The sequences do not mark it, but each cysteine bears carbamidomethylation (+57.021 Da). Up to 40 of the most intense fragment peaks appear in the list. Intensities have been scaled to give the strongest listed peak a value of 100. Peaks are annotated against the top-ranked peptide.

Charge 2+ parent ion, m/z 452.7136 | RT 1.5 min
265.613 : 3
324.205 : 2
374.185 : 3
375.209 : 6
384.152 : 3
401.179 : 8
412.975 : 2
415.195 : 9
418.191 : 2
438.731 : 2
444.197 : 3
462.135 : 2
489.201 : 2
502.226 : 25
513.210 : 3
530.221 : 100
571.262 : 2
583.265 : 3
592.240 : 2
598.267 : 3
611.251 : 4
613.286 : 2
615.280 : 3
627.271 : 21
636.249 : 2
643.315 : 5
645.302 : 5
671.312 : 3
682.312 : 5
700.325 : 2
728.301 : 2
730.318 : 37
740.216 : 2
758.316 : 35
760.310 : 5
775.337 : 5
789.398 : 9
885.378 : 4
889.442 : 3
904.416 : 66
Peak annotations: y3 at 375.209 | y6 at 789.398 | b3 at 401.179 | b4 at 530.221 | b4 2+ at 265.613 | b5 at 627.271 | b6 at 758.316 | y5-H2O at 615.280 | b3-NH3 at 384.152 | a4 at 502.226 | a6 at 730.318 | prec-NH3 2+ at 444.197 | prec at 904.416 | int(REE) at 415.195
Top hit: DREEPMK
Probability: 0.98
Mods: none; Share of listed intensity explained: 81%; Neutral mass: 903.413 Da; Residues whose order the peaks leave open: R2-E3

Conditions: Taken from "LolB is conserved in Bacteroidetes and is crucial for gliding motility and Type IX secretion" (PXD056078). This sample is of Flavobacterium johnsoniae origin. Protein digestion was performed with trypsin. For these measurements the instrument was timsTOF Pro.